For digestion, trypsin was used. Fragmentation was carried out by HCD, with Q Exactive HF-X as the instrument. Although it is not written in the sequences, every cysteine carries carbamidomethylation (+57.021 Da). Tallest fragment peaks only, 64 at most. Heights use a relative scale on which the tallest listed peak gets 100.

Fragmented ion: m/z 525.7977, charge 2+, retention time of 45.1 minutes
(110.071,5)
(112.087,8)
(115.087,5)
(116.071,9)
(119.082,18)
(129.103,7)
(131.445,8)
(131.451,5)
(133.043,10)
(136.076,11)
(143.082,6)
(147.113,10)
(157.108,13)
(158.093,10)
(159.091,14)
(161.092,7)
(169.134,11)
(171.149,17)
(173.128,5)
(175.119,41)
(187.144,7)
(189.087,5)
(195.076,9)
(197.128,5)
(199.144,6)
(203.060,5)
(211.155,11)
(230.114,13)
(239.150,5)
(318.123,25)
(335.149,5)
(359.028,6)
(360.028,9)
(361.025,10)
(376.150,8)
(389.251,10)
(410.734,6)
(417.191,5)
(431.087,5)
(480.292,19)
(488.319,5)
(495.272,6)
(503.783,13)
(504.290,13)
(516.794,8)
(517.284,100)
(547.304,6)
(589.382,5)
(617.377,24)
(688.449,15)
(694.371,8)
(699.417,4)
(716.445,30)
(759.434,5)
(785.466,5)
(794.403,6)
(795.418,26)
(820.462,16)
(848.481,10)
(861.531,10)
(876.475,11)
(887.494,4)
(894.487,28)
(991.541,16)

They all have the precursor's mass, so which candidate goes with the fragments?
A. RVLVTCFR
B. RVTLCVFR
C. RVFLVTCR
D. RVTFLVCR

Option D. Matched fragment ions of the b and y series: 4 for A, 5 for B, 6 for C and 10 for D.

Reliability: 0.99
Ions assigned: 175.119 (y1), 335.149 (y2), 547.304 (y4), 694.371 (y5), 795.418 (y6), 894.487 (y7), 504.290 (b4), 617.377 (b5), 716.445 (b6), 876.475 (b7), 157.108 (y1-18), 158.093 (y1-17), 318.123 (y2-17), 417.191 (y3-17), 239.150 (b2-17), 699.417 (b6-17), 589.382 (a5), 688.449 (a6), 848.481 (a7), 516.794 (precursor-18(2+)), 517.284 (precursor-17(2+)), 112.087 (R-17 immonium), 133.043 (C(cam) immonium)